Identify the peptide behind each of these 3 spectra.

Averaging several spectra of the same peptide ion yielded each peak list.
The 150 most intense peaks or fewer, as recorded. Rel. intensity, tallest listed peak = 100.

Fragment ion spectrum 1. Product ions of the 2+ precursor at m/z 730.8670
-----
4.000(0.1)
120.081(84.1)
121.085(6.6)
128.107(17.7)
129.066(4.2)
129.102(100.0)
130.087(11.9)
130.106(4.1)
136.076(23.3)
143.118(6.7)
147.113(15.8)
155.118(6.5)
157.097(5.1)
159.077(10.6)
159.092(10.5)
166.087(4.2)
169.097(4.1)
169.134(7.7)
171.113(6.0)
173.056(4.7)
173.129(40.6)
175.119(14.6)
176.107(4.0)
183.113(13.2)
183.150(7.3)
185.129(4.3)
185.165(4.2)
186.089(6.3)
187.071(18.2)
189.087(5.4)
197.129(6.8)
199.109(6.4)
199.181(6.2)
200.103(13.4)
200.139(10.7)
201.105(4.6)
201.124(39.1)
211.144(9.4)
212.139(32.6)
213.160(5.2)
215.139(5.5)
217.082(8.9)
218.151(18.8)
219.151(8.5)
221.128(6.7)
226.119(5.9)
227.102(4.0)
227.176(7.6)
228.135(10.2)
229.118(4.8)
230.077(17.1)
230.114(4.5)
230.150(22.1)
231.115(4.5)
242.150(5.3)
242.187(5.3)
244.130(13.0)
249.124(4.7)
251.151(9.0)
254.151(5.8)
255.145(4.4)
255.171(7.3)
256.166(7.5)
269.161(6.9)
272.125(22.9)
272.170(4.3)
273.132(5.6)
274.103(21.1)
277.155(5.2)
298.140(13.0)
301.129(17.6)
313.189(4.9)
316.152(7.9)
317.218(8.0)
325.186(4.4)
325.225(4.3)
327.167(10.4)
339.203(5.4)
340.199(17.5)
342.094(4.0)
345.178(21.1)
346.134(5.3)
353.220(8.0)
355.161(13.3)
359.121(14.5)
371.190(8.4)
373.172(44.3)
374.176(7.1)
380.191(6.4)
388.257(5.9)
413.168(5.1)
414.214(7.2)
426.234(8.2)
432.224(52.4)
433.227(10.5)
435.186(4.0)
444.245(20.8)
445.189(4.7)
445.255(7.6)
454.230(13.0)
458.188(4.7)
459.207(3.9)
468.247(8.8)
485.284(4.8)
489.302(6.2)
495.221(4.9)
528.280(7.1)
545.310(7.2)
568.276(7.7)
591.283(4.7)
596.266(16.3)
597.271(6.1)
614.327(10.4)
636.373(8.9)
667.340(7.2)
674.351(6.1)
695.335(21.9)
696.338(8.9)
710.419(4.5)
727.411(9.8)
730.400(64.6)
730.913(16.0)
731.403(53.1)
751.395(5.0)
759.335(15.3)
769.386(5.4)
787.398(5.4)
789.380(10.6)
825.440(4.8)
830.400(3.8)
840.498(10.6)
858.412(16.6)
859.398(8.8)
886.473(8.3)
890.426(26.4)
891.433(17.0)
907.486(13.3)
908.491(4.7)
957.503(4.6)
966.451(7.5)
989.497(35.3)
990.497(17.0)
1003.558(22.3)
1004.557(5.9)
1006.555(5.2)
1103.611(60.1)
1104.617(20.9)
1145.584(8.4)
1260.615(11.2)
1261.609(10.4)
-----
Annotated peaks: 432.224 -> y3; 545.310 -> y4; 674.351 -> y5; 789.380 -> y6; 890.426 -> y7; 989.497 -> y8; 1145.584 -> y10; 1260.615 -> y11; 201.124 -> b2; 316.152 -> b3; 373.172 -> b4; 277.155 -> y2-H2O; 414.214 -> y3-H2O; 183.113 -> b2-H2O; 298.140 -> b3-H2O; 355.161 -> b4-H2O; 454.230 -> b5-H2O; 173.129 -> a2; 345.178 -> a4; 256.166 -> internal GVV; 272.125 -> internal DGV; 274.103 -> internal TDG; 371.190 -> internal DGVV; 380.191 -> internal EIH; 445.189 -> internal VTDE; 459.207 -> internal TDEI; 495.221 -> internal DEIH; 136.076 -> imm. Y; 273.132 -> internal DGV isotope; 374.176 -> b4 isotope; 433.227 -> y3 isotope; 891.433 -> y7 isotope; 990.497 -> y8 isotope; 1261.609 -> y11 isotope
Sequence: VTDGVVTDEIHYL (prob. 0.99)
Elemental formula: C65H101N15O23; Protein match: DNA-directed RNA polymerase subunit beta (rpoB, P0A8V2); Species: Escherichia coli

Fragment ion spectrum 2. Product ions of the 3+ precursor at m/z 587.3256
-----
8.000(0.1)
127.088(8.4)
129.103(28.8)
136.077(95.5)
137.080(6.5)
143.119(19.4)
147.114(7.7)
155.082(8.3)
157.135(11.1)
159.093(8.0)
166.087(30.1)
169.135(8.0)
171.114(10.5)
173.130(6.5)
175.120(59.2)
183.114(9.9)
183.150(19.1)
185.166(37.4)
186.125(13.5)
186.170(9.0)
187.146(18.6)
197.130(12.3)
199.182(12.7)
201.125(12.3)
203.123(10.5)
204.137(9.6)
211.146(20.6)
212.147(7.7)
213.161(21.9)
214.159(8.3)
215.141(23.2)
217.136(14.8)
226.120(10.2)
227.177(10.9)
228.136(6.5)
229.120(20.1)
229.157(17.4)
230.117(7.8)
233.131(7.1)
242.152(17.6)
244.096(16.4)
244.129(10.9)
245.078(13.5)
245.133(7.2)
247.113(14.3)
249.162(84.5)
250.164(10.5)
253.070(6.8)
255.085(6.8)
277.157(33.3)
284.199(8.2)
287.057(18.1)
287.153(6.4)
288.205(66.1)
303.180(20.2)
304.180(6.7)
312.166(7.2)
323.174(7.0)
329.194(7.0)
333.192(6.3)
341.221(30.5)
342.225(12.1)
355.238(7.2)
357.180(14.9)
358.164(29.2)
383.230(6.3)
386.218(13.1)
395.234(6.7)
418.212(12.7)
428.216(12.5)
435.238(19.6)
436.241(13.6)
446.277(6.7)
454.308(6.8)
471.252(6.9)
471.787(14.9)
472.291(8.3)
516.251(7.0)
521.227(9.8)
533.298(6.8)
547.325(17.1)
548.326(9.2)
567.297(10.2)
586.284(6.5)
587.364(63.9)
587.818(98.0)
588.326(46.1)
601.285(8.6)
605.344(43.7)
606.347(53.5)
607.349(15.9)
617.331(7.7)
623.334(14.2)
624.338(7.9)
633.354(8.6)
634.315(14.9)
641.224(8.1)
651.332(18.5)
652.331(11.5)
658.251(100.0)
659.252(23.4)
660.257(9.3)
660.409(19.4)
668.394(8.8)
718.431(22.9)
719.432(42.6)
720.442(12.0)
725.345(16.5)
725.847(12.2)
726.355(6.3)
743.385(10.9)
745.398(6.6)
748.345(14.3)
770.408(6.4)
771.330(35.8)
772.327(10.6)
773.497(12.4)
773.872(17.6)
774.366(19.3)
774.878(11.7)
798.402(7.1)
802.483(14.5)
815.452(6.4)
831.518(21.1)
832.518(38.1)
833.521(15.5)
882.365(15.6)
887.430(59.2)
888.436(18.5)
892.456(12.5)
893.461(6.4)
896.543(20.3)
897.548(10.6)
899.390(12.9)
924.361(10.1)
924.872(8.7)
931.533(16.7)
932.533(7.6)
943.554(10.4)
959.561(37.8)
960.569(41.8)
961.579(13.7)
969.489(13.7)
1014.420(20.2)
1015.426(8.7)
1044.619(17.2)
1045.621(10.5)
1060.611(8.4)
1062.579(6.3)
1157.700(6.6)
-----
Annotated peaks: 175.120 -> y1; 288.205 -> y2; 802.483 -> y7; 931.533 -> y8; 1044.619 -> y9; 1157.700 -> y10; 247.113 -> b2; 183.114 -> b2-CH4SO; 932.533 -> y8 isotope; 1045.621 -> y9 isotope
Sequence: VM[+15.9949]ENLLLESADKLLR (prob. 0.90)
Elemental formula: C76H134N20O25S; Protein match: Zinc chaperone YjiA (yjiA, P24203); Species: Escherichia coli

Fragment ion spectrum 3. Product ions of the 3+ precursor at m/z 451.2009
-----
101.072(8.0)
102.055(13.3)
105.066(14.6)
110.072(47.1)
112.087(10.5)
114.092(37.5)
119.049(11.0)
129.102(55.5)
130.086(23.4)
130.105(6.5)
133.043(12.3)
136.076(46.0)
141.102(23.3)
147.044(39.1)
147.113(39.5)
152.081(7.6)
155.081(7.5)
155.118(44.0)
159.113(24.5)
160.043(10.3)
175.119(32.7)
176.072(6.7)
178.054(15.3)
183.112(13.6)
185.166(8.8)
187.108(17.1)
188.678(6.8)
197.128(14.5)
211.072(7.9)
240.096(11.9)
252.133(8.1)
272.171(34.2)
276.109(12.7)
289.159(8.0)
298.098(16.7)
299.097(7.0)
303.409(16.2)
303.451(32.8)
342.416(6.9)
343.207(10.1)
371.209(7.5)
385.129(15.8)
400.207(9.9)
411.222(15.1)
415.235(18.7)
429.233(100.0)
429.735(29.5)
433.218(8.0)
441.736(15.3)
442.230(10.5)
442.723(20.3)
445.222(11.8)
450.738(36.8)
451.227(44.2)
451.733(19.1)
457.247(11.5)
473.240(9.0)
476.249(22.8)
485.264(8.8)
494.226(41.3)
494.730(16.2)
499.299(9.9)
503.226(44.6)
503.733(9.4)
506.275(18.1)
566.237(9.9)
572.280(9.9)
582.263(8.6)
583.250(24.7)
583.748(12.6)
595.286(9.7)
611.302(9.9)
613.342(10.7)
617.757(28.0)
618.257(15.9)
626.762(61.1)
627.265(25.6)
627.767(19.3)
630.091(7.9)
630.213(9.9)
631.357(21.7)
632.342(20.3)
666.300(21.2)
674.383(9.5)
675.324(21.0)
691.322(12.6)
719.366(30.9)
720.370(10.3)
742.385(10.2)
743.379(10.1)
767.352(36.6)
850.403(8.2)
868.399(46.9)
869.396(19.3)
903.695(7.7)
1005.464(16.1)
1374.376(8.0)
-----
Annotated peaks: 343.207 -> y3; 506.275 -> y4; 666.300 -> y5; 767.352 -> y6; 868.399 -> y7; 1005.464 -> y8; 503.226 -> y8++; 626.762 -> y10++; 187.108 -> b2; 583.250 -> b9++; 850.403 -> y7-H2O; 494.226 -> y8-H2O++; 617.757 -> y10-H2O++; 159.113 -> a2; 385.129 -> internal SC[+57.0215]H; 110.072 -> imm. H; 112.087 -> imm. R-NH3; 133.043 -> imm. C(cam); 136.076 -> imm. Y; 494.730 -> y8-H2O++ isotope; 503.733 -> y8++ isotope; 583.748 -> b9++ isotope; 618.257 -> y10-H2O++ isotope; 627.265 -> y10++ isotope; 627.767 -> y10++ 2nd isotope; 869.396 -> y7 isotope
Sequence: VSC[+57.0215]HTTC[+57.0215]YRPA (prob. 0.99)
Elemental formula: C55H86N18O18S2

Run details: This one is from Escherichia coli. MS2 fragmentation method: HCD.